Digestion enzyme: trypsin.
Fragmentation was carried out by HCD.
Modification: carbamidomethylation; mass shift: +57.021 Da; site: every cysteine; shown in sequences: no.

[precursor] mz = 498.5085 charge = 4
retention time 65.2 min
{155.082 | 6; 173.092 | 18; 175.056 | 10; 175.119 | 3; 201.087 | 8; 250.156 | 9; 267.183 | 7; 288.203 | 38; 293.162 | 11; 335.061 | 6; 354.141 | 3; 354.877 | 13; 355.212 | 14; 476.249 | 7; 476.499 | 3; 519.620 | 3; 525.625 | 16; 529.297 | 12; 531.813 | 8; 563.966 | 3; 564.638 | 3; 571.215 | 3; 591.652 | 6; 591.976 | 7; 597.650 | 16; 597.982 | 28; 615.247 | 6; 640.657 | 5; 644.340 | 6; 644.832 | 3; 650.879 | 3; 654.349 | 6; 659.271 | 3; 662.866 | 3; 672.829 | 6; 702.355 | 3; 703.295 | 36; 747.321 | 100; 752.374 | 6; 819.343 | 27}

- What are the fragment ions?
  {"175.119": "y(1) +R", "288.203": "y(2) +L", "531.813": "y(8)²⁺", "354.877": "y(8)³⁺", "662.866": "y(10)²⁺ +FD", "525.625": "y(12)³⁺ +HL", "563.966": "y(13)³⁺ +D", "597.650": "y(14)³⁺ +T", "640.657": "y(15)³⁺ +E", "201.087": "b(2) +AE", "654.349": "y(10)-NH3²⁺", "173.092": "a(2)", "354.141": "int TDH", "355.212": "y(8)³⁺ iso1", "597.982": "y(14)³⁺ iso1"}

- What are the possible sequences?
  - AETDHLFDLSRRFDLR	very strong

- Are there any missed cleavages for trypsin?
  2 left uncut: after R11 and R12.

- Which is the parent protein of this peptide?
  DNA methyltransferase 1-associated protein 1 (DMAP1, Q9NPF5), residues 155 to 170.